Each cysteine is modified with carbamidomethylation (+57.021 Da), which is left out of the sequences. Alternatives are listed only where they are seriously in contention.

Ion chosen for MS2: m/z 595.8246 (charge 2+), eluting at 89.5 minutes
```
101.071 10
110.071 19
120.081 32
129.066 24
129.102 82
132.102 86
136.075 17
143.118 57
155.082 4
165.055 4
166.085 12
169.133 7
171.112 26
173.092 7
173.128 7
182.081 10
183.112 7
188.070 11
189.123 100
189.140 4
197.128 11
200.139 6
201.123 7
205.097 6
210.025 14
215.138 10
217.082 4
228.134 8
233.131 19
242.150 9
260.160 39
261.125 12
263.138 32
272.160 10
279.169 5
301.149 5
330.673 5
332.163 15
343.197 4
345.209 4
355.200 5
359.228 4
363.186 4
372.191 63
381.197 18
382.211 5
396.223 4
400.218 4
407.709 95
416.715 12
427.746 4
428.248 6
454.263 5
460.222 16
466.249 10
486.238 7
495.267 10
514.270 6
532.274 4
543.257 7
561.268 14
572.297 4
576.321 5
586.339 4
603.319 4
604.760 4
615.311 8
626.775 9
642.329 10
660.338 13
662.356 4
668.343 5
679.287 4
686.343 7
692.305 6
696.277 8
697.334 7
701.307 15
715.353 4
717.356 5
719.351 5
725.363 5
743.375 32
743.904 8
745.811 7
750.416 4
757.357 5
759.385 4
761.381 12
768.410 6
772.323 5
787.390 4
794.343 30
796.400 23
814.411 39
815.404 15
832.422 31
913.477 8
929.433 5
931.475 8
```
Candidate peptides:
  M(ox)IAQTVTAVAGL (0.99)
Theoretical neutral mass: 1189.6377 Da
From protein: ADP/ATP translocase 2 (SLC25A5, P05141)
Species: Homo sapiens
Residues the ladder does not order: M1-I2
Fragment assignments:
* 101.071 = imm Q
* 132.102 = y1
* 171.112 = y2-H2O
* 189.123 = y2
* 197.128 = b2-CH4SO
* 228.134 = int VAG
* 233.131 = a2
* 242.150 = y3-H2O
* 260.160 = y3
* 261.125 = b2
* 272.160 = int VTA
* 301.149 = int AQT
* 332.163 = b3
* 343.197 = int TAVA
* 359.228 = y4
* 396.223 = b4-CH4SO
* 400.218 = int AQTV
* 460.222 = b4
* 543.257 = b5-H2O
* 561.268 = b5
* 642.329 = b6-H2O
* 660.338 = b6
* 743.375 = b7-H2O
* 761.381 = b7
* 814.411 = b8-H2O
* 832.422 = b8
* 913.477 = b9-H2O

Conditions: The specimen is from Homo sapiens. For digestion, chymotrypsin was used. Instrument: Q Exactive Plus, HCD.